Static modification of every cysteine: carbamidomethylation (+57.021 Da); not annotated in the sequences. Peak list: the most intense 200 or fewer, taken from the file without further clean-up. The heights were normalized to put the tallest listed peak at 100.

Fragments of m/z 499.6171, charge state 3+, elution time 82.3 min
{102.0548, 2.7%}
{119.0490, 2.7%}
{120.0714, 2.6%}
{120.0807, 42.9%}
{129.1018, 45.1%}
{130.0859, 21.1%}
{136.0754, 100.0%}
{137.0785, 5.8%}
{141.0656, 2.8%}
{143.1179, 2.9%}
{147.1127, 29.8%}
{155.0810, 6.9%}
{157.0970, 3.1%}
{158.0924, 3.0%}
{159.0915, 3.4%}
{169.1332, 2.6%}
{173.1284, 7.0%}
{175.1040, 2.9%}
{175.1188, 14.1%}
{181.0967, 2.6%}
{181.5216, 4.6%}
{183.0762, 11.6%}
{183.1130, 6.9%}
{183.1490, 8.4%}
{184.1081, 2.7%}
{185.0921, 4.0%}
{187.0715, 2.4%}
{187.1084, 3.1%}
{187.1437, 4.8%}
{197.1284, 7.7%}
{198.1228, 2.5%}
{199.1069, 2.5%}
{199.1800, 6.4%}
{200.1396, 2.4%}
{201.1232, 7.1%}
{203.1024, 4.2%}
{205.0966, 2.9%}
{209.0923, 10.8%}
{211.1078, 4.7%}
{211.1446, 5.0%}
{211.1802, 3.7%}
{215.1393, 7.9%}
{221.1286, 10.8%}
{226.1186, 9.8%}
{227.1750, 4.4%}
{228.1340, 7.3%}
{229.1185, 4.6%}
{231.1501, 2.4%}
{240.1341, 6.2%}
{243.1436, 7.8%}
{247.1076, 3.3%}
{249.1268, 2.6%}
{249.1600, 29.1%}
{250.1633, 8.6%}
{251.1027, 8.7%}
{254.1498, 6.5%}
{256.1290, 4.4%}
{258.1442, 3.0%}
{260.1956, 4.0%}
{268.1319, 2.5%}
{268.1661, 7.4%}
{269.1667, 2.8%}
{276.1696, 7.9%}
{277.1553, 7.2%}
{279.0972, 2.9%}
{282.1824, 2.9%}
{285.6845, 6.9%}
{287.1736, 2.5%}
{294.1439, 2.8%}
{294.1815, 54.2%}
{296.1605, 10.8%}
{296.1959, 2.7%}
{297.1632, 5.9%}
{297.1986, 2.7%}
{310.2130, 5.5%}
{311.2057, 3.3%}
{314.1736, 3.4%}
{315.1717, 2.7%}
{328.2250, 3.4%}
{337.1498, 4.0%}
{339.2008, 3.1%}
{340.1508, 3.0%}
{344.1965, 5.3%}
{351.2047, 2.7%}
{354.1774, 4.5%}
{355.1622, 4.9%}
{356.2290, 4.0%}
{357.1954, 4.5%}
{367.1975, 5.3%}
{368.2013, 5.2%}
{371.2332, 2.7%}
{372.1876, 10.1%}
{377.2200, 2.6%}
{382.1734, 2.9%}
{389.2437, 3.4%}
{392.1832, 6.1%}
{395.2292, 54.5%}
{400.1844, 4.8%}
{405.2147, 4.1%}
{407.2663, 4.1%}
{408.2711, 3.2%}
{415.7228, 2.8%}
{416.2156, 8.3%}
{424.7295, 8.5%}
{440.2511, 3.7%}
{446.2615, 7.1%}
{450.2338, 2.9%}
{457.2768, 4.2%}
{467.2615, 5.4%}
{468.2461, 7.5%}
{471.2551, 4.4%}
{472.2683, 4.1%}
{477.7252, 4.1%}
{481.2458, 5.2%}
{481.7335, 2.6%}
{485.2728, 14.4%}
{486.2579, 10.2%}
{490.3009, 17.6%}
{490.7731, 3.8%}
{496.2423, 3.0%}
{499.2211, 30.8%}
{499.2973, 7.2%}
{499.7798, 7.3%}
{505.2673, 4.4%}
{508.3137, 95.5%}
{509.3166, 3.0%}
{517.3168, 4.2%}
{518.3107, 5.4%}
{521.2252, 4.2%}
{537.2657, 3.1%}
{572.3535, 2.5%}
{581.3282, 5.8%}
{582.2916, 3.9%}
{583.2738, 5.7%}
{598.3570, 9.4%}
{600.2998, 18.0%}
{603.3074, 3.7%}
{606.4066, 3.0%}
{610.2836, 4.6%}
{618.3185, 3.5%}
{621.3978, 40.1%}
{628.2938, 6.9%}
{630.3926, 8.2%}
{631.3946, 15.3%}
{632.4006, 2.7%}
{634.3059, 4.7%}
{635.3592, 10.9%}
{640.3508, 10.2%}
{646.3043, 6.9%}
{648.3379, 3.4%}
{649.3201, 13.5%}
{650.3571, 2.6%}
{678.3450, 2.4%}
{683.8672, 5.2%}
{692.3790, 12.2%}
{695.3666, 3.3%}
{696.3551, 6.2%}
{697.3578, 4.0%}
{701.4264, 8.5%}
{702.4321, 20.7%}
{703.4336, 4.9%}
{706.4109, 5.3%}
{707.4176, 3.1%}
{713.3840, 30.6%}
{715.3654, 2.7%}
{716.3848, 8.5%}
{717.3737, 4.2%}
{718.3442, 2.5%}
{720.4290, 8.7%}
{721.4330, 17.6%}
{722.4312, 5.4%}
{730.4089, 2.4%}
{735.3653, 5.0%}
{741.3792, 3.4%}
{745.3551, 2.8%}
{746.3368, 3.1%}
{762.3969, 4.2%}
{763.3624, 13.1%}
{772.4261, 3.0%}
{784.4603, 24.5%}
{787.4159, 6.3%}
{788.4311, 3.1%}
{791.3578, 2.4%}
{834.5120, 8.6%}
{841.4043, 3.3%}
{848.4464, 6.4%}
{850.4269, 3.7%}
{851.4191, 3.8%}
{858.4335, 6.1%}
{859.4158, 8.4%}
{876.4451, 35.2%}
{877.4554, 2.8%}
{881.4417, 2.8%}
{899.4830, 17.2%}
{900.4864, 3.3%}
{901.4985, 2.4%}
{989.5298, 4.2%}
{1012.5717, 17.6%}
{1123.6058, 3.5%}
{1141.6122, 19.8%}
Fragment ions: 102.0548 = imm E; 120.0807 = imm F; 129.1018 = y1-H2O; 130.0859 = y1-NH3; 136.0754 = imm Y; 137.0785 = imm Y M+1; 147.1127 = y1; 187.1437 = internal-LT-CO; 197.1284 = internal-LT-H2O; 199.1800 = internal-IL-CO; 200.1396 = a2; 201.1232 = internal-LD-CO; 211.1078 = b2-NH3; 215.1393 = internal-LT; 227.1750 = internal-IL; 228.1340 = b2; 229.1185 = internal-LD; 240.1341 = internal-KE-H2O; 243.1436 = internal-NK; 251.1027 = internal-DY-CO; 258.1442 = internal-KE; 276.1696 = y2-H2O; 277.1553 = y2-NH3; 279.0972 = internal-DY; 294.1815 = y2; 310.2130 = internal-ILT-H2O; 311.2057 = y5 2+; 328.2250 = internal-ILT; 339.2008 = b3-NH3; 354.1774 = internal-NKE-H2O; 356.2290 = b3; 357.1954 = b6 2+; 372.1876 = internal-NKE; 377.2200 = y3-H2O; 392.1832 = internal-LDY; 395.2292 = y3; 457.2768 = a4; 467.2615 = b4-H2O; 468.2461 = b4-NH3; 485.2728 = b4; 486.2579 = internal-KELD; 490.3009 = y4-H2O; 505.2673 = internal-LDYI; 508.3137 = y4; 509.3166 = y4 M+1; 521.2252 = internal-ELDY; 581.3282 = b5-NH3; 598.3570 = b5; 621.3978 = y5; 635.3592 = y10 2+; 683.8672 = y11-NH3 2+; 692.3790 = y11 2+; 695.3666 = b6-H2O; 696.3551 = b6-NH3; 697.3578 = b6-NH3 M+1; 713.3840 = b6; 784.4603 = y6; 848.4464 = a7; 858.4335 = b7-H2O; 859.4158 = b7-NH3; 876.4451 = b7; 877.4554 = b7 M+1; 899.4830 = y7; 900.4864 = y7 M+1; 989.5298 = b8; 1012.5717 = y8; 1123.6058 = y9-H2O; 1141.6122 = y9
Proposed peptide: LNKELDYILTFK
Estimated probability: 0.99
Modifications: none
Calculated monoisotopic mass: 1495.8286 Da
Precursor error: +0.6 ppm
Explained intensity: 56%
Bond coverage: 11 of 11
Precursor neutral mass: 1495.829 Da
Residues whose order the peaks leave open: none

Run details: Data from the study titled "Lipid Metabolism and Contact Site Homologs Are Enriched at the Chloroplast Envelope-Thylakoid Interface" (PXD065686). The sample derives from Lathyrus oleraceus. Recorded for this sample: material: chloroplast membrane fraction; extract: sucrose gradient membrane fraction, in-gel tryptic digest. Digestion: trypsin. Instrument = Orbitrap Eclipse.